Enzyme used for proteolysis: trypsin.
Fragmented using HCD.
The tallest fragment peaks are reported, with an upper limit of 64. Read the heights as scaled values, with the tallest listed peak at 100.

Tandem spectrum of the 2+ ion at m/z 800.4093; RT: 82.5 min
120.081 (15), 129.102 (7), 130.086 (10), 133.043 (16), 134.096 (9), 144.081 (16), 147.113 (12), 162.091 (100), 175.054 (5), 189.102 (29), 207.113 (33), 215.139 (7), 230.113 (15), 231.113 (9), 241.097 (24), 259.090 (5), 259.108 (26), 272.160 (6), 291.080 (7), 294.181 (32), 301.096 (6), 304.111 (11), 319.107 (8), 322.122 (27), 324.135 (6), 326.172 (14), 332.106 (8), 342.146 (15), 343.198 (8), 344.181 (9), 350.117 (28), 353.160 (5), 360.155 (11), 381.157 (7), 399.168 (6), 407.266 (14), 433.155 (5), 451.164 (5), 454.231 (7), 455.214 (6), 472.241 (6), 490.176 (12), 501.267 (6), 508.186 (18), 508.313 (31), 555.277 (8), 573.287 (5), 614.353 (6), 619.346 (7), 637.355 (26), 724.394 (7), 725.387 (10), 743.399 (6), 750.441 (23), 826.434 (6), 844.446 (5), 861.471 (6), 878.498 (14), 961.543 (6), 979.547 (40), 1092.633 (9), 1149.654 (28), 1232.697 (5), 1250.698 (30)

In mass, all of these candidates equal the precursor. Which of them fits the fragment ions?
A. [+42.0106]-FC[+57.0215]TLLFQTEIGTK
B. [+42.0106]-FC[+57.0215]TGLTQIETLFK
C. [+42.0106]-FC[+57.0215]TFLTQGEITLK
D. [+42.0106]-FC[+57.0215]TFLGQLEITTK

Answer: B
Match counts for b and y ions: 5 for A, 14 for B, 5 for C and 5 for D.

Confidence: 0.99
Peak labels:
- 147.113: y1
- 294.181: y2
- 407.266: y3
- 508.313: y4
- 637.355: y5
- 750.441: y6
- 878.498: y7
- 979.547: y8
- 1092.633: y9
- 1149.654: y10
- 1250.698: y11
- 350.117: b2
- 451.164: b3
- 508.186: b4
- 129.102: y1-18
- 130.086: y1-17
- 619.346: y5-18
- 861.471: y7-17
- 961.543: y8-18
- 1232.697: y11-18
- 332.106: b2-18
- 433.155: b3-18
- 490.176: b4-18
- 162.091: a1
- 322.122: a2
- 215.139: internal LT
- 230.113: internal TQ
- 272.160: internal TGL
- 301.096: internal C[+57.0215]TG-18
- 319.107: internal C[+57.0215]TG
- 326.172: internal IET-18
- 343.198: internal LTQ
- 344.181: internal IET
- 472.241: internal TQIE
- 120.081: imm F
- 133.043: imm C(cam)